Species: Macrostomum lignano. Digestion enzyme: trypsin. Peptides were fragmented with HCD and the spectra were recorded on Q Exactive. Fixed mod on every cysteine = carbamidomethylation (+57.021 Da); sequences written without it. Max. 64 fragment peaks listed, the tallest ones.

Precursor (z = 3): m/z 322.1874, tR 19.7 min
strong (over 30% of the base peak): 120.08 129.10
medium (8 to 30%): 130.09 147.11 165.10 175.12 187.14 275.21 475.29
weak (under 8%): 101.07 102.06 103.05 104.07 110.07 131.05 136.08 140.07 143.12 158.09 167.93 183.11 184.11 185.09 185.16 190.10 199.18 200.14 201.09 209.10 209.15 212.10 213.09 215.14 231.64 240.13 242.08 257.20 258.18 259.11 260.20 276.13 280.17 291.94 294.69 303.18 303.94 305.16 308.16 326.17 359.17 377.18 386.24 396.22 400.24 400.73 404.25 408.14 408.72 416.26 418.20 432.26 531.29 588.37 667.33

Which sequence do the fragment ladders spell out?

Neutral precursor mass: 963.540 Da, from m/z 322.1874 at charge 3+.

The y series is read from the C-terminus and starts from water plus a proton (19.018):
y1 147.11: +128.09 = K
y2 275.21: +128.10 = K
y3 404.25: +129.04 = E
y4 475.29: +71.04 = A
y5 588.37: +113.08 = L/I
From: last y ion; to: whole peptide (MH+); difference: 376.18 = an unassigned stretch

b ladder, read from the N-terminal end, beginning with a proton (1.007):
b2 276.13: +275.12 = perhaps F + Q, or K + M(+15.99) (order unknown)
b3 377.18: +101.05 = T

Sequence with mass gaps: [275.12 Da]TLAEKK. L stands for leucine or isoleucine, which have the same mass.

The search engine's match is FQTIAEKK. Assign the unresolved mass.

The gap of 275.12 is FQ, calculated 275.127.
Calculated mass 963.539 Da; observed 963.540 Da.

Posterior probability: 0.99
Fragment assignments:
101.07  immonium Q
102.06  immonium E
120.08  immonium F
129.10  y1-H2O
130.09  y1-NH3
147.11  y1
187.14  int TI-CO
201.09  int AE
215.14  int TI
257.20  y2-H2O
258.18  y2-NH3
259.11  b2-NH3
275.21  y2
276.13  b2
294.69  y5²⁺
359.17  b3-H2O
377.18  b3
386.24  y3-H2O
400.24  y7-H2O²⁺
400.73  y7-NH3²⁺
404.25  y3
475.29  y4
588.37  y5